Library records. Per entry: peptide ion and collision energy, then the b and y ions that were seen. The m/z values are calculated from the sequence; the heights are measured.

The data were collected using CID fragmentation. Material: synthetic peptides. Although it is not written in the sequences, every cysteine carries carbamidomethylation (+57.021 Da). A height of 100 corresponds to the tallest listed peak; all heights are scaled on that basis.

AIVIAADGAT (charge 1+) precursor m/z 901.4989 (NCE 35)
```text
468.318 4 <b5>,
505.225 3 <y6>,
539.355 5 <b6>,
618.309 4 <y7>,
654.382 9 <b7>,
711.404 16 <b8>,
717.378 1 <y8>,
782.441 100 <b9>
```

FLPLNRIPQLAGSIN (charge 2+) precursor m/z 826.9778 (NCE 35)
```text
390.198 6 <y4>,
461.235 5 <y5>,
574.320 10 <y6>,
596.864 2 <b10++>,
632.382 6 <b11++>,
648.375 2 <y12++>,
660.893 4 <b12++>,
696.902 95 <y13++>,
704.409 23 <b13++>,
741.441 14 <b6>,
753.444 2 <y14++>,
760.951 30 <b14++>,
799.431 70 <y8>,
854.525 100 <b7>,
912.515 9 <y9>,
951.577 1 <b8>,
1068.616 4 <y10>,
1079.636 7 <b9>,
1182.659 5 <y11>,
1192.720 14 <b10>,
1263.757 24 <b11>,
1320.779 3 <b12>,
1392.796 4 <y13>,
1407.811 3 <b13>
```

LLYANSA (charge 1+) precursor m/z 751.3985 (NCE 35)
```text
227.175 4 <b2>,
291.130 7 <y3>,
362.167 11 <y4>,
390.239 29 <b3>,
461.276 41 <b4>,
525.230 86 <y5>,
575.319 74 <b5>,
638.314 7 <y6>,
662.351 100 <b6>
```

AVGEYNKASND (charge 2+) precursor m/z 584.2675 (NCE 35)
```text
171.113 6 <b2>,
228.134 7 <b3>,
248.088 14 <y2>,
324.651 2 <y6++>,
335.120 11 <y3>,
357.177 24 <b4>,
381.693 5 <b7++>,
406.157 22 <y4>,
417.211 6 <b8++>,
460.727 17 <b9++>,
470.704 10 <y8++>,
499.215 63 <y9++>,
517.749 97 <b10++>,
520.240 25 <b5>,
534.252 46 <y5>,
548.749 32 <y10++>,
634.283 13 <b6>,
648.295 43 <y6>,
762.378 39 <b7>,
811.358 77 <y7>,
833.415 39 <b8>,
920.447 38 <b9>,
940.401 11 <y8>,
997.422 100 <y9>,
1034.490 1 <b10>
```

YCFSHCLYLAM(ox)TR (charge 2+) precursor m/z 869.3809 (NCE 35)
```text
324.101 15 <b2>,
423.202 15 <y3>,
494.239 38 <y4>,
590.784 31 <y9++>,
607.323 54 <y5>,
634.300 15 <y10++>,
695.261 31 <b5>,
707.834 69 <y11++>,
770.387 77 <y6>,
787.849 15 <y12++>,
855.291 38 <b6>,
883.471 46 <y7>,
968.375 46 <b7>,
1043.501 100 <y8>,
1131.439 46 <b8>,
1180.560 54 <y9>,
1244.523 46 <b9>,
1267.592 46 <y10>,
1315.560 23 <b10>,
1414.661 23 <y11>
```

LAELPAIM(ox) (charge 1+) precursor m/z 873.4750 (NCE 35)
```text
279.137 6 <y2>,
314.171 1 <b3>,
427.255 4 <b4>,
447.227 100 <y4>,
524.308 4 <b5>,
560.311 14 <y5>,
595.345 29 <b6>,
689.354 3 <y6>,
708.429 61 <b7>
```

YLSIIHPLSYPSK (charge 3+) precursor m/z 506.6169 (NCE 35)
```text
277.155 11 <b2>,
396.219 3 <y7++>,
464.748 1 <y8++>,
521.290 3 <y9++>,
577.832 3 <y10++>,
621.348 100 <y11++>,
677.890 5 <y12++>,
791.430 2 <y7>
```

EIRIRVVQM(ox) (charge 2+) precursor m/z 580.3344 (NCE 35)
```text
294.112 3 <y2>,
399.235 3 <b3>,
433.782 4 <b7++>,
459.271 2 <y7++>,
492.249 1 <y4>,
497.811 13 <b8++>,
515.813 100 <y8++>,
648.350 2 <y5>,
761.434 4 <y6>,
866.557 2 <b7>,
994.616 2 <b8>
```

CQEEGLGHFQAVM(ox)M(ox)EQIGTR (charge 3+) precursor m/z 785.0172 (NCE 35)
```text
276.167 4 <y2>,
289.096 11 <b2>,
333.188 20 <y3>,
352.190 1 <y6++>,
418.139 9 <b3>,
425.708 3 <y7++>,
446.272 18 <y4>,
456.187 3 <b8++>,
499.226 17 <y8++>,
529.722 8 <b9++>,
547.182 8 <b4>,
548.760 9 <y9++>,
574.331 15 <y5>,
584.278 11 <y10++>,
593.751 11 <b10++>,
604.203 5 <b5>,
629.269 22 <b11++>,
648.308 5 <y11++>,
678.804 22 <b12++>,
703.373 15 <y6>,
717.287 6 <b6>,
721.842 17 <y12++>,
752.321 34 <b13++>,
774.309 38 <b7>,
790.371 2 <y13++>,
818.882 40 <y14++>,
825.839 7 <b14++>,
850.409 16 <y7>,
875.424 9 <y15++>,
890.360 9 <b15++>,
903.935 58 <y16++>,
911.368 6 <b8>,
954.390 16 <b16++>,
968.456 41 <y17++>,
997.444 45 <y8>,
1010.932 28 <b17++>,
1032.978 100 <y18++>,
1039.442 5 <b18++>,
1058.436 4 <b9>,
1089.966 2 <b19++>,
1096.513 14 <y9>,
1167.550 12 <y10>,
1186.495 8 <b10>,
1257.532 4 <b11>,
1295.608 4 <y11>,
1356.600 6 <b12>
```

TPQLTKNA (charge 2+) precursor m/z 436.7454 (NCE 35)
```text
199.108 21 <b2>,
204.098 20 <y2>,
217.124 1 <y4++>,
327.166 8 <b3>,
332.193 18 <y3>,
335.200 3 <b6++>,
337.695 17 <y6++>,
386.222 100 <y7++>,
392.222 15 <b7++>,
440.250 4 <b4>,
541.298 17 <b5>,
546.325 35 <y5>,
669.393 48 <b6>,
674.383 25 <y6>,
771.436 3 <y7>,
783.436 3 <b7>
```